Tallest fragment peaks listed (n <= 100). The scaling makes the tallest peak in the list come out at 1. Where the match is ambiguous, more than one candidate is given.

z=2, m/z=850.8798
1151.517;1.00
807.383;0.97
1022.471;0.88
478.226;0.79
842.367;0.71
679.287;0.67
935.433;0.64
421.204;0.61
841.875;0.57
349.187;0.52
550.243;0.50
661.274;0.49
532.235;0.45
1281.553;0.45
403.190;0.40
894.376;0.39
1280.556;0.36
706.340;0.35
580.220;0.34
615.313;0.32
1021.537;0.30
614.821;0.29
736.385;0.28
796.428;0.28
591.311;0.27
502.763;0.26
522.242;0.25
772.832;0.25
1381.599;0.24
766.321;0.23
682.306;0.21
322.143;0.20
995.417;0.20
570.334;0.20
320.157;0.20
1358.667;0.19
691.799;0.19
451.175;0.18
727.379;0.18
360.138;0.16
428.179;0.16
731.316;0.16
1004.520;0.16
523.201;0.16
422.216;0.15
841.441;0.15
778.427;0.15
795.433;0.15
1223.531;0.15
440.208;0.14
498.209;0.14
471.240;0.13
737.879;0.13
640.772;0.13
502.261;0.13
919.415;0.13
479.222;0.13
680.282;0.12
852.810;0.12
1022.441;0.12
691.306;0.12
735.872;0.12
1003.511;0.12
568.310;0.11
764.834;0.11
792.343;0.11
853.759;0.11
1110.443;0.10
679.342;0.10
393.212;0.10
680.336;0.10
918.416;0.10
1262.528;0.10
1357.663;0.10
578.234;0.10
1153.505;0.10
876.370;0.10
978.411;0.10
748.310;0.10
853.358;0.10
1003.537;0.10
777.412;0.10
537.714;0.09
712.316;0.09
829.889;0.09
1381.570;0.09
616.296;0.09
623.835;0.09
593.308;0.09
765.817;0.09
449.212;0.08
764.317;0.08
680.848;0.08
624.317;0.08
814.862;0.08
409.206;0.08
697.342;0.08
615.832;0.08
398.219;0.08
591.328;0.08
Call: VGYTEESQTDIEAMK 0.99
Modifications: none
Elemental formula: C71H113N17O29S
Monoisotopic mass: 1699.7611 Da
Precursor error: -9.4 ppm
Share of listed intensity explained: 61%
Bond coverage: 11 of 14
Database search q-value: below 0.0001
Measured neutral mass: 1699.745 Da
Interpreted peaks:
* 1151.517 = y10
* 807.383 = y7
* 1022.471 = y9
* 478.226 = y4
* 842.367 = precursor-17(2+)
* 679.287 = b6
* 935.433 = y8
* 421.204 = b4
* 841.875 = precursor-18(2+)
* 349.187 = y3
* 550.243 = b5
* 661.274 = b6-18
* 532.235 = b5-18
* 1281.553 = y11 iso1
* 403.190 = b4-18
* 894.376 = b8
* 1280.556 = y11
* 706.340 = y6
* 591.311 = y5
* 772.832 = y13(2+)
* 1381.599 = y12
* 766.321 = b7
* 682.306 = y12-18(2+)
* 995.417 = b9
* 320.157 = b3
* 451.175 = int(GYTE)
* 360.138 = int(TEE)
* 523.201 = int(YTEE)
* 1223.531 = b11
* 691.306 = y12(2+)
* 792.343 = y14-18(2+)
* 1110.443 = b10
* 393.212 = a4
* 918.416 = y8-17
* 876.370 = b8-18
* 748.310 = b7-18
* 764.317 = y13-17(2+)

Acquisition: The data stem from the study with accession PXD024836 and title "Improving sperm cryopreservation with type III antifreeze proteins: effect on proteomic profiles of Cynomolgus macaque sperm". The sample: organism: Macaca fascicularis; material: sperm. Digestion of the proteins employed trypsin. The instrument used was timsTOF Pro.